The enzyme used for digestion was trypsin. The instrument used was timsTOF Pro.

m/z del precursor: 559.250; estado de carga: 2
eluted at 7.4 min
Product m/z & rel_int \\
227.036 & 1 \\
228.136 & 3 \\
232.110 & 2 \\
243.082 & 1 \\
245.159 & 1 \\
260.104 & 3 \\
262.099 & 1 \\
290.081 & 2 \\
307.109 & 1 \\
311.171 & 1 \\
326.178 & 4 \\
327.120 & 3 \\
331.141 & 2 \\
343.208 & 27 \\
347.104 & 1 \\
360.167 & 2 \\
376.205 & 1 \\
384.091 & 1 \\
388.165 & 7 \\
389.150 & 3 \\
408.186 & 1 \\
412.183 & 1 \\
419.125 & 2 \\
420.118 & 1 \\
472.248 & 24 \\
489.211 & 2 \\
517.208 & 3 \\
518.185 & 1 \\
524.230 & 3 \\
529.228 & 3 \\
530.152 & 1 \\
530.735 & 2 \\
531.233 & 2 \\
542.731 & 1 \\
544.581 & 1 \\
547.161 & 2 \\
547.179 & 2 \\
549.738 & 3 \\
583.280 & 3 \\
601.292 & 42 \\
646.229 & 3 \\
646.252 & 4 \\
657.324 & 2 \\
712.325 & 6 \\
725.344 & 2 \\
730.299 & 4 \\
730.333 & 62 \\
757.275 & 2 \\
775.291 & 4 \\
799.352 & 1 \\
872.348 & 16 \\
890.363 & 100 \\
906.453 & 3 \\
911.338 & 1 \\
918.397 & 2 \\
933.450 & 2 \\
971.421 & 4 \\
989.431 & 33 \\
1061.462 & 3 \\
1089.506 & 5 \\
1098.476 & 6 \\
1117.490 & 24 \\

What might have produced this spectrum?
GAVC[+57.0215]EEEPAR - very high

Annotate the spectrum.
228.136 -> b3, 232.110 -> internal-VC[+57.0215]-CO, 260.104 -> internal-VC[+57.0215], 290.081 -> internal-C[+57.0215]E, 326.178 -> y3-NH3, 331.141 -> internal-AVC[+57.0215], 343.208 -> y3, 360.167 -> a4, 388.165 -> b4, 389.150 -> internal-VC[+57.0215]E, 419.125 -> internal-C[+57.0215]EE, 472.248 -> y4, 489.211 -> a5, 517.208 -> b5, 530.735 -> y9++, 583.280 -> y5-H2O, 601.292 -> y5, 646.252 -> b6, 712.325 -> y6-H2O, 730.333 -> y6, 757.275 -> b7-H2O, 775.291 -> b7, 872.348 -> b8, 890.363 -> y7, 971.421 -> y8-H2O, 989.431 -> y8, 1117.490 -> p

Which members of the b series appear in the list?
b3, b4, b5, b6, b7 and b8.

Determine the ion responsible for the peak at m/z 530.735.
That peak, m/z 530.735, is y9++: the last 9 residues (AVCEEEPAR), charge 2+.

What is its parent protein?
UvrABC system protein A (Amuc_2176, B2UPV5), residues 656 to 665.